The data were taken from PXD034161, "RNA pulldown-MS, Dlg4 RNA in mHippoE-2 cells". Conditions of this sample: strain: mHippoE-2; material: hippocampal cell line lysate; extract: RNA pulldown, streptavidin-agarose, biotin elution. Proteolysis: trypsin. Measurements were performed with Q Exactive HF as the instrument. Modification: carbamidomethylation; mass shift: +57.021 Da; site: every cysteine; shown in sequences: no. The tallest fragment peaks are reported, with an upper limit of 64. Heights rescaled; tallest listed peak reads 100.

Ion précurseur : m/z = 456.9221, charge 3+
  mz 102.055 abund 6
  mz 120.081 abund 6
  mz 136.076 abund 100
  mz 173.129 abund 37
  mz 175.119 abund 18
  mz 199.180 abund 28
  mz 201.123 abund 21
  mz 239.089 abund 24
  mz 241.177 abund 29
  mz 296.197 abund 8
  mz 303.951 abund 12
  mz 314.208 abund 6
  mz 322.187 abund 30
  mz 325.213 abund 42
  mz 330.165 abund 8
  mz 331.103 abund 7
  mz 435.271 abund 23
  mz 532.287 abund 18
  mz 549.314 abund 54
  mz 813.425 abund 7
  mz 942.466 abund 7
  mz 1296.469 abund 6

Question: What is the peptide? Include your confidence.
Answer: IISLETYNLFR (confidence 0.98)

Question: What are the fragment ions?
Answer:
ion	m/z
imm(E)	102.055
imm(F)	120.081
imm(Y)	136.076
int. IS-CO	173.129
y1+	175.119
a2+	199.180
int. IS	201.123
b3-H2O+	296.197
b3+	314.208
y2+	322.187
int. SLE	330.165
y3+	435.271
y4-NH3+	532.287
y4+	549.314
y6+	813.425
y7+	942.466

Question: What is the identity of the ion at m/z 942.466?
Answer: m/z 942.466 is assigned as y7+, that is, the last 7 residues (ETYNLFR), charge 1+.